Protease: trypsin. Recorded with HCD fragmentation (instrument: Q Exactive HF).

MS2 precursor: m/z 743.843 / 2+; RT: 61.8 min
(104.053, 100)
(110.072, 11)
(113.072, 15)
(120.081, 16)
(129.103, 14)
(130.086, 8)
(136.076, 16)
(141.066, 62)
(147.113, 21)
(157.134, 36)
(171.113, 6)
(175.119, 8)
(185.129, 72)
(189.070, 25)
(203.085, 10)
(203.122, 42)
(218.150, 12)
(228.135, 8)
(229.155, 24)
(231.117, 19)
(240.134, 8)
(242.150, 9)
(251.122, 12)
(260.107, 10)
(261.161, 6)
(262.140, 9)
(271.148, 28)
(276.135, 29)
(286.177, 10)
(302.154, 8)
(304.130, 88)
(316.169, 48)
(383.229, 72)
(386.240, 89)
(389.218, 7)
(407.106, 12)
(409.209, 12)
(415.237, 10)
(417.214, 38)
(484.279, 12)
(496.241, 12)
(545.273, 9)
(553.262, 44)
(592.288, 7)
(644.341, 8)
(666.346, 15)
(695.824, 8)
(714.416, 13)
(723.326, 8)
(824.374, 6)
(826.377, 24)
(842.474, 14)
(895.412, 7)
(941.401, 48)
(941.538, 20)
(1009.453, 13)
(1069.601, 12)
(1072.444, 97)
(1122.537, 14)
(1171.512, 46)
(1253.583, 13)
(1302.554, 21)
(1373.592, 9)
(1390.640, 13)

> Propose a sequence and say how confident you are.
LAMVMDC(cam)IGSFDK [almost certain, 99%]

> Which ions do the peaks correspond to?
y1 (147.11); y2 (262.14); y3 (409.21); y4 (496.24); y5 (553.26); y6 (666.35); y7 (826.38); y8 (941.40); y9 (1072.44); y10 (1171.51); y11 (1302.55); y12 (1373.59); b2 (185.13); b3 (316.17); b4 (415.24); y1-18 (129.10); y1-17 (130.09); a2 (157.13); int IG (171.11); int AM (203.09); int MV-28 (203.12); int MV (231.12); int AMV (302.15); int MDC(cam) (407.11); M immonium (104.05); F immonium (120.08)
Likely also present: MGASTEYVHMLNATMC(cam)AVSR/3 at m/z 743.67, with y1 (175.12); b2 (189.07); b3 (260.11); y5 (592.29); y6 (723.33); y7 (824.37); y8 (895.41); y9 (1009.45); y10 (1122.54); y11 (1253.58); y12 (1390.64)